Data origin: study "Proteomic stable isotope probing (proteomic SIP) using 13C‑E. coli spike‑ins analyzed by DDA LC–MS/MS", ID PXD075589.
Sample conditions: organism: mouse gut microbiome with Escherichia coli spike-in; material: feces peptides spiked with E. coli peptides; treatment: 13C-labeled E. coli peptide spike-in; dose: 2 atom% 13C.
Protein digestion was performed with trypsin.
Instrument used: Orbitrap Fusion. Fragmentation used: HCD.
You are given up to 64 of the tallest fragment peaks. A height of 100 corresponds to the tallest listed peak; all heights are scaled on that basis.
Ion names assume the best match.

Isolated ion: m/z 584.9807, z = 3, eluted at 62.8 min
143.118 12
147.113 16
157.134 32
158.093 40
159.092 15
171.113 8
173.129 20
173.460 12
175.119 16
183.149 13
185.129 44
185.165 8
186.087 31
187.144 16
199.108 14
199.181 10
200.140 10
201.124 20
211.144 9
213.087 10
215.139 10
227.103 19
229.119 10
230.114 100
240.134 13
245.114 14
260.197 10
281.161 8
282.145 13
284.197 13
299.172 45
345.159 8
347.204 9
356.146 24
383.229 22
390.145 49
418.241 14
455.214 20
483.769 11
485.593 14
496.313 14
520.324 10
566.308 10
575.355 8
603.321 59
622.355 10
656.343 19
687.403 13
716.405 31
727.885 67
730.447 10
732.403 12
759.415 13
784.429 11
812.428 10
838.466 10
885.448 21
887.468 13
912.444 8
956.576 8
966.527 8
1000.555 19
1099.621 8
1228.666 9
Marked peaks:
147.113: y1 +K
260.197: y2 +L
622.355: y5 +TFN
759.415: y6 +H
887.468: y7 +Q
1000.555: y8 +I
1099.621: y9 +V
1228.666: y10 +E
727.885: y12++ +PE
485.593: y12+++
784.429: y13++ +L
186.087: b2 +NA
299.172: b3 +L
281.161: b3-H2O
282.145: b3-NH3
158.093: a2
356.146: PEE internal
455.214: PEEV internal
Rank 1: NALPEEVIQHTFNLK
Confidence in the match: high, 99%
Chemical formula: C79H125N21O24
Error: -0.2 ppm
Share of listed intensity explained: 31%
Bond coverage: 10 of 14
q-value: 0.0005
Specificity: one end was not made by the enzyme
Order not shown by the fragments: N1-A2, P4-E5, T11-N13